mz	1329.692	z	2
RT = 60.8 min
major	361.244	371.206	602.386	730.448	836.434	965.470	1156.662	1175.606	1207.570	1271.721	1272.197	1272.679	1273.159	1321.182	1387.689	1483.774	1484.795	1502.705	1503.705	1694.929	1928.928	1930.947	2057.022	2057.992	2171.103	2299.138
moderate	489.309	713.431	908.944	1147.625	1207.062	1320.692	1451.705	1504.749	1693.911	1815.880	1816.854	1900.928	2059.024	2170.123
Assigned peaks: 361.244 = y_3 | 489.309 = y_4 | 602.386 = y_5 | 730.448 = y_6 | 1156.662 = y_10 | 1271.721 = y_11 | 1483.774 = y_13 | 1693.911 = y_15 | 1272.197 = y_23^2 | 371.206 = b_3 | 836.434 = b_8 | 965.470 = b_9 | 1175.606 = b_11 | 1272.679 = b_12 | 1387.689 = b_13 | 1502.705 = b_14 | 1815.880 = b_17 | 1928.928 = b_18 | 2057.022 = b_19 | 713.431 = y_6-NH3 | 1320.692 = parent-H2O^2 | 1321.182 = parent-NH3^2 | 1503.705 = b_14 13C
Ranked matches:
1. DVRPAPAEEPLPDDNQAIQLQTLK - 99%
Modifications: none
Theoretical neutral mass: 2657.3661 Da
Cleavages seen: 13 of 23
Neutral mass: 2657.369 Da
Order taken from the database: V2-R3, P4-E8, P10-L11, N15-A17, T22-K24

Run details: Organism of origin: Homo sapiens. Conditions of this sample: strain: U2OS; treatment: hydroxyurea; time: 24 h; extract: His10-SUMO-2 conjugate purification (denaturing). Digestion: trypsin. MS2 fragmentation method: HCD.